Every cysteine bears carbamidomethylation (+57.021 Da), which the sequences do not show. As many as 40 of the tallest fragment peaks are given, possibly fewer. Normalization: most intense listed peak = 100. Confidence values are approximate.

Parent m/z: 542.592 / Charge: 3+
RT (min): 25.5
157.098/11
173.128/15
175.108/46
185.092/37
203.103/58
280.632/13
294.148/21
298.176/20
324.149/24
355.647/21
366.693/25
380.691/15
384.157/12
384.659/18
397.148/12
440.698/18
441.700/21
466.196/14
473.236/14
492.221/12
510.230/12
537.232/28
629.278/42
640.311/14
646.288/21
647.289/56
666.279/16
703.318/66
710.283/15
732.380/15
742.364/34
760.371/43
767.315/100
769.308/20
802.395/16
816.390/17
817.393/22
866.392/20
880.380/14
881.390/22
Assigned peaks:
  294.148 y2 +M[Oxidation]K
  537.232 y4 +NE
  666.279 y5 +E
  767.315 y6 +T
  866.392 y7 +V
  280.632 b5++
  647.289 b6 +S
  324.149 b6++
  760.371 b7 +L
  380.691 b7++
  473.236 y4-CH4SO
  802.395 y7-CH4SO
  629.278 b6-H2O
  742.364 b7-H2O
  732.380 a7
  397.148 int. HDGS
Top candidate: IHHDGSLVTENEM[Oxidation]K
Posterior probability: 0.99
Modifications: oxidation on M13 | Formula: C67H108N20O25S | Explained intensity: 46% | Cleavages seen: 7 of 13 | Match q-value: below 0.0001 | Order taken from the database: I1-G5, N11-E12, M13-K14

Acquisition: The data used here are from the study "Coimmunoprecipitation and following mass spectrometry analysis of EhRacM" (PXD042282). Species: Entamoeba histolytica HM-1:IMSS. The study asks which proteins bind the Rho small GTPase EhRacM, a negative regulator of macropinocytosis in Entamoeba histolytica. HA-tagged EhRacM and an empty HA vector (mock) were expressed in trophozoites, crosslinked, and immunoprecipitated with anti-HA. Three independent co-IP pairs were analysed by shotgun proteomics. Sample conditions: strain: HM-1:IMSS; material: trophozoites; genotype: HA-EhRacM overexpression; treatment: DSP crosslinking; medium: BIS medium; extract: anti-HA co-immunoprecipitation eluate. Protein digestion was performed with trypsin. Mass spectrometer used: Orbitrap Fusion Lumos.